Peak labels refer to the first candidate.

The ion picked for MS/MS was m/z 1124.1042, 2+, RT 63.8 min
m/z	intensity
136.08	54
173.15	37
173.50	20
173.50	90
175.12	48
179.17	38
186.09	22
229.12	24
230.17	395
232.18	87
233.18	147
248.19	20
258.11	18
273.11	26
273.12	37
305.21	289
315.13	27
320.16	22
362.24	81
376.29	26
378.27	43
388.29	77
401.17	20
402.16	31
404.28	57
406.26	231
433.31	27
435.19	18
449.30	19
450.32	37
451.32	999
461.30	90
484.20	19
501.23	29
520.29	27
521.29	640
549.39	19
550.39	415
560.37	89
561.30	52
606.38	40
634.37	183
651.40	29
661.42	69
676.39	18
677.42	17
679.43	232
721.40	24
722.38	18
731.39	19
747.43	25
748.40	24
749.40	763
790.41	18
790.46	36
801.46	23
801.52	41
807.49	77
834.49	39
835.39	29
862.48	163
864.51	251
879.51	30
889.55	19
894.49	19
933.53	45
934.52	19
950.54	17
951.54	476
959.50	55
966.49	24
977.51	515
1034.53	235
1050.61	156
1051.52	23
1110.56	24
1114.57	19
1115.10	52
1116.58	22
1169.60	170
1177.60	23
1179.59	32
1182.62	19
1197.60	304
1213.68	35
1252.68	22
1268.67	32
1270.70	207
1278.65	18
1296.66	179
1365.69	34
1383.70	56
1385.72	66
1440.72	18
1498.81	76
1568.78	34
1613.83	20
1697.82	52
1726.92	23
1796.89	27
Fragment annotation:
451.32 y1+
550.39 y2+
679.43 y3+
807.49 y4+
864.51 y5+
951.54 y6+
1050.61 y7+
1213.68 y8+
1270.70 y9+
1385.72 y10+
1498.81 y11+
1613.83 y12+
1726.92 y13+
406.26 b1+
521.29 b2+
634.37 b3+
749.40 b4+
862.48 b5+
977.51 b6+
1034.53 b7+
1197.60 b8+
1296.66 b9+
1383.70 b10+
1440.72 b11+
1568.78 b12+
1697.82 b13+
1796.89 b14+
433.31 y1-H2O+
661.42 y3-H2O+
790.46 y4-NH3+
933.53 y6-H2O+
934.52 y6-NH3+
1252.68 y9-H2O+
731.39 b4-H2O+
959.50 b6-H2O+
1179.59 b8-H2O+
1278.65 b9-H2O+
1365.69 b10-H2O+
378.27 a1+
606.38 a3+
721.40 a4+
834.49 a5+
1169.60 a8+
1268.67 a9+
1115.10 precursor-H2O++
186.09 int(GQ)
229.12 int(DL)
258.11 int(QE)
273.12 int(SGQ)
315.13 int(GQE)
320.16 int(GYV)
401.17 int(DLDG)
402.16 int(SGQE)
435.19 int(DGYV)
136.08 Y immonium
305.21 intact tag
Possible identities:
1) (tmtpro)-TDLDLDGYVSGQEVK(tmtpro) (firm, 99%)
Molecular formula: C86[13C]14H161N19[15N]4O34
Calculated mass: 2246.1927 Da
Precursor error: +0.5 ppm
Intensity explained: 79%
Backbone bonds with an ion: 14 of 14
Protein match: Epidermal growth factor receptor substrate 15-like 1 (Eps15l1, A0A8I6A726)
Residues: 286-300
Taxon: Rattus norvegicus
Measured neutral mass: 2246.194 Da
Residues whose order the peaks leave open: none

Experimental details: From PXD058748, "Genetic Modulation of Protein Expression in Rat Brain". This one is from Rattus norvegicus. The sample: material: whole brain. Proteins were cut into peptides with trypsin. The instrument was Orbitrap Fusion, and the fragmentation method was HCD.